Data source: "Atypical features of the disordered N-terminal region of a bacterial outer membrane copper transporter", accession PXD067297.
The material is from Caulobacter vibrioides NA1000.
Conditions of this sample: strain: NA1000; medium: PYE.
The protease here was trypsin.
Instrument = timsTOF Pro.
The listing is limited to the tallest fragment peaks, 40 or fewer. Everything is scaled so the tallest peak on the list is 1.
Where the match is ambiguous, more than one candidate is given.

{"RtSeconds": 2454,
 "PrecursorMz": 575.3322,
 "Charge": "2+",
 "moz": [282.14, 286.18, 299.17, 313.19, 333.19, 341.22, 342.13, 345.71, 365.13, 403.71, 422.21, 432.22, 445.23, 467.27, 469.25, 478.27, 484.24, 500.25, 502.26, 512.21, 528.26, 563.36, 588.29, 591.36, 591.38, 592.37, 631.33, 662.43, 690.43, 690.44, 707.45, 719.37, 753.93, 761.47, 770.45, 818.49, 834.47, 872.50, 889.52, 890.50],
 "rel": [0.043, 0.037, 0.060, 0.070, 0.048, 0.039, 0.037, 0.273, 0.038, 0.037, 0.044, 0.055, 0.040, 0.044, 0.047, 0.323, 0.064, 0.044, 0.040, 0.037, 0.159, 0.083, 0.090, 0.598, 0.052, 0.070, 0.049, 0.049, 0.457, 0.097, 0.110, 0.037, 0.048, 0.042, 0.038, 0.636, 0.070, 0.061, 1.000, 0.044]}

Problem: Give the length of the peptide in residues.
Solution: 11 residues.

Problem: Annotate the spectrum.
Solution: b5 = 478.27, b6 +I = 591.36, b7 +V = 690.43, b7(2+) = 345.71, b8 +Q = 818.49, b9 +A = 889.52, b9-17 = 872.50, a6 = 563.36, a7 = 662.43, internal VQA = 299.17, internal QAL = 313.19, internal IVQ = 341.22

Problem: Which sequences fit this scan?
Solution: HVGAIIVQALE
How sure: 0.95

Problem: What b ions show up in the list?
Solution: b5, b6, b7, b8 and b9.